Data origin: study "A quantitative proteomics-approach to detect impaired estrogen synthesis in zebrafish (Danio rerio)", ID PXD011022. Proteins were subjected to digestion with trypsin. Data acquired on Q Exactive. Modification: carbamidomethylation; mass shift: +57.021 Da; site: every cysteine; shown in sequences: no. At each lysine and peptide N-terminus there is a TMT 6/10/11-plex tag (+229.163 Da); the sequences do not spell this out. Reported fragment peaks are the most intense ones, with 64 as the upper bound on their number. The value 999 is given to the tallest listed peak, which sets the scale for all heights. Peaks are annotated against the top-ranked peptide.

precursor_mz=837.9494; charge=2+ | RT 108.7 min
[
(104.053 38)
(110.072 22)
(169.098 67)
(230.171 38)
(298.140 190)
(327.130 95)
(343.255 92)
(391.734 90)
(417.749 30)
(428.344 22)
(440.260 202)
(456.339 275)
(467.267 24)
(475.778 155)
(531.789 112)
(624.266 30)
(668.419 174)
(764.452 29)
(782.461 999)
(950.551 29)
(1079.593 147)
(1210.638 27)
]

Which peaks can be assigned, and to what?
b1 +L = 343.26, b2 +I = 456.34, b4 +PD = 668.42, b5 +N = 782.46, b7 +PA = 950.55, b8 +E = 1079.59, b9 +M = 1210.64, b5-H2O = 764.45, a2 = 428.34, int(PA) = 169.10, int(PAE) = 298.14, int(PDN) = 327.13, int(PDNPAE) = 624.27, immonium M = 104.05, cleaved tag = 230.17

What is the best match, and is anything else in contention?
{"LIPDNPAEMALVY": "very high"}

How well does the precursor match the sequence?
Since the calculated m/z is 837.9523, the error works out to -3.5 ppm.

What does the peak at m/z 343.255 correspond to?
You are looking at b1 at m/z 343.255, which corresponds to the first residue (L), charge 1+.

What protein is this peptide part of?
Glutathione S-transferase rho (gstr, Q1L907), residues 88 to 100.

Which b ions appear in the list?
b1, b2, b4, b5, b7, b8 and b9.